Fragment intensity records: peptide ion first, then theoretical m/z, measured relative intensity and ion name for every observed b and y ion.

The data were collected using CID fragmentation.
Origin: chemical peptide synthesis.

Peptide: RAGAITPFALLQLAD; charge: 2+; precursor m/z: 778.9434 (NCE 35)
318.166   3% = y3;
356.204   1% = b4;
443.251   2% = b9++;
446.225   5% = y4;
469.288   8% = b5;
499.793   10% = b10++;
556.335   19% = b11++;
559.309   6% = y5;
570.336   19% = b6;
620.364   50% = b12++;
672.393   3% = y6;
676.906   100% = b13++;
712.425   62% = b14++;
743.430   2% = y7;
814.457   5% = b8;
885.494   12% = b9;
987.551   14% = y9;
998.578   22% = b10;
1088.599   6% = y10;
1111.662   20% = b11;
1239.721   17% = b12

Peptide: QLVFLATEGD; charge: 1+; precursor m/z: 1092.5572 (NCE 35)
488.287   5% = b4;
601.371   31% = b5;
605.278   12% = y6;
672.408   52% = b6;
752.346   21% = y7;
773.456   29% = b7;
851.415   2% = y8;
902.498   100% = b8;
959.520   50% = b9

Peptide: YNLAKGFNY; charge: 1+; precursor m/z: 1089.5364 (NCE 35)
391.198   29% = b3;
443.193   1% = y3;
462.235   35% = b4;
500.214   2% = y4;
590.330   15% = b5;
628.309   90% = y5;
647.351   33% = b6;
699.346   45% = y6;
794.420   83% = b7;
812.430   32% = y7;
908.462   100% = b8;
926.473   37% = y8

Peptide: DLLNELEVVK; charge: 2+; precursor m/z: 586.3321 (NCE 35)
229.118   36% = b2;
246.181   10% = y2;
342.202   26% = b3;
345.250   15% = y3;
456.245   9% = b4;
472.277   39% = y8++;
474.292   27% = y4;
528.819   4% = y9++;
698.372   14% = b6;
716.419   25% = y6;
827.415   8% = b7;
830.462   100% = y7;
926.483   15% = b8;
943.546   66% = y8;
1025.551   43% = b9

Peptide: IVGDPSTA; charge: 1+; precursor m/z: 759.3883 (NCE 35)
278.135   1% = y3;
375.187   100% = y4;
385.208   7% = b4;
482.261   7% = b5;
490.214   7% = y5;
547.236   23% = y6;
569.293   18% = b6;
646.304   7% = y7;
670.341   59% = b7

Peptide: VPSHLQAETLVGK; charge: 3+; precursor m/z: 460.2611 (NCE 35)
204.134   1% = y2;
303.203   1% = y3;
331.685   2% = b6++;
416.287   1% = y4;
421.219   5% = b4;
431.725   2% = b8++;
479.782   1% = y9++;
517.334   3% = y5;
548.311   2% = y10++;
591.828   18% = y11++;
640.354   100% = y12++;
646.377   2% = y6;
717.414   4% = y7

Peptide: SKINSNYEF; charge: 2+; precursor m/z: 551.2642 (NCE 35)
166.086   25% = y1;
216.134   9% = b2;
295.129   9% = y2;
322.672   5% = b6++;
329.218   7% = b3;
404.203   16% = b7++;
443.261   14% = b4;
458.192   34% = y3;
468.725   100% = b8++;
507.748   11% = y8++;
530.293   11% = b5;
572.235   5% = y4;
644.336   27% = b6;
659.267   5% = y5;
773.310   11% = y6;
807.400   52% = b7;
936.442   70% = b8

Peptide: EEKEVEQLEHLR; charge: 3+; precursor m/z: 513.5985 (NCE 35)
398.227   67% = y6++;
425.262   67% = y3;
554.305   100% = y4;
576.804   33% = y9++;
667.389   67% = y5

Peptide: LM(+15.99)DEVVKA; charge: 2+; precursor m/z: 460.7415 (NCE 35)
218.150   34% = y2;
261.127   13% = b2;
317.218   19% = y3;
330.682   2% = y6++;
376.154   11% = b3;
404.199   19% = y7++;
416.287   100% = y4;
505.196   6% = b4;
545.329   11% = y5;
604.265   19% = b5;
660.356   72% = y6;
703.333   62% = b6;
807.392   11% = y7;
831.428   6% = b7

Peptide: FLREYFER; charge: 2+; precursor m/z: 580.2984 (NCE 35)
175.119   24% = y1;
261.160   13% = b2;
304.162   8% = y2;
307.650   2% = y4++;
355.187   3% = b5++;
372.172   3% = y5++;
417.261   22% = b3;
450.222   12% = y6++;
451.230   17% = y3;
493.243   9% = b7++;
506.764   17% = y7++;
546.303   22% = b4;
614.293   42% = y4;
709.367   11% = b5;
743.336   48% = y5;
856.435   30% = b6;
899.437   15% = y6;
985.478   100% = b7

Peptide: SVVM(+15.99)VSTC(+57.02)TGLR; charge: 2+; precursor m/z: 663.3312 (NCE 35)
286.176   6% = b3;
288.203   4% = y2;
345.224   11% = y3;
397.695   1% = y7++;
433.212   19% = b4;
446.272   15% = y4;
447.229   3% = y8++;
520.747   18% = y9++;
532.280   32% = b5;
570.281   98% = y10++;
606.303   17% = y5;
619.312   12% = b6;
707.350   27% = y6;
720.360   3% = b7;
794.383   100% = y7;
880.390   6% = b8;
893.451   46% = y8;
981.438   5% = b9;
1038.459   2% = b10;
1040.486   23% = y9;
1139.555   5% = y10;
1151.543   6% = b11

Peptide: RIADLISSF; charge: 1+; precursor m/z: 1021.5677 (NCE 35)
341.230   5% = b3;
456.257   100% = b4;
569.341   7% = b5;
682.425   7% = b6;
752.383   4% = y7;
769.457   7% = b7;
856.489   29% = b8

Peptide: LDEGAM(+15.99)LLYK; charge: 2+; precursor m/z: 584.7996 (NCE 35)
229.118   47% = b2;
310.176   66% = y2;
358.161   21% = b3;
415.182   4% = b4;
423.260   26% = y3;
470.744   55% = y8++;
486.219   12% = b5;
528.258   10% = y9++;
536.344   21% = y4;
633.255   6% = b6;
683.380   37% = y5;
746.339   11% = b7;
754.417   21% = y6;
811.438   85% = y7;
859.423   35% = b8;
940.481   100% = y8;
1022.486   24% = b9;
1055.508   24% = y9

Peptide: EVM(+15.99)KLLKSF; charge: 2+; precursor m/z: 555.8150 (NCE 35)
166.086   18% = y1;
229.118   5% = b2;
253.118   41% = y2;
381.213   32% = y3;
429.760   9% = b7++;
441.760   36% = y7++;
473.276   100% = b8++;
491.294   23% = y8++;
494.297   23% = y4;
607.381   14% = y5;
617.333   9% = b5;
730.417   18% = b6;
735.476   14% = y6;
858.512   18% = b7;
882.512   64% = y7;
945.544   18% = b8;
981.580   32% = y8